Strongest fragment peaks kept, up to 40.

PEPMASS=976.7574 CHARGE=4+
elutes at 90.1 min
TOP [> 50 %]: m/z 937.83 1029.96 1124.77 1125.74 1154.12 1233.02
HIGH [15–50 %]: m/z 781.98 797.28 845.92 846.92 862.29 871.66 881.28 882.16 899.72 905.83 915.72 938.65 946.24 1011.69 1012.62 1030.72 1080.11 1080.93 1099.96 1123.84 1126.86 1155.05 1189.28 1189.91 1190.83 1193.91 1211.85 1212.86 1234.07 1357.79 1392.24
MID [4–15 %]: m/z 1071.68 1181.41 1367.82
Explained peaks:
ion	m/z
y7	899.72
y9 +GD	1071.68
y16^2+	881.28
y17^2+ +I	937.83
y19^2+ +LA	1029.96
y20^2+ +T	1080.11
y21^2+ +F	1154.12
y22^2+ +A	1189.28
y23^2+ +S	1233.02
b9	1011.69
b10 +L	1124.77
b11 +S	1211.85
y12-17	1367.82
b9 M+1	1012.62
b10 M+1	1125.74
b11 M+1	1212.86
Proposed sequence: ADIFLHENALSTQSAFTLAIAAYALSLGDKSHPQFR (highly likely)
Modifications: none | Formula: C177H271N47O53 | Monoisotopic mass: 3902.9955 Da | Precursor mass error: +1.3 ppm | Backbone bonds with an ion: 12 of 35 | Residues the ladder does not order: A1-A9, T12-Q13, L18-A19, A21-L27, G28-D29, K30-R36

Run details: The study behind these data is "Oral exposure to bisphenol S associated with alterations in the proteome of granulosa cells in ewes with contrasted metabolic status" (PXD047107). The sample comes from Ovis aries. Experimental condition: strain: Ile-de-France; material: granulosa cells from preovulatory follicles; fraction: gel band 1. Peptides were produced with trypsin as the protease. Data acquired on LTQ Orbitrap Velos. Fragment masses are of low resolution, good to about 0.5 m/z.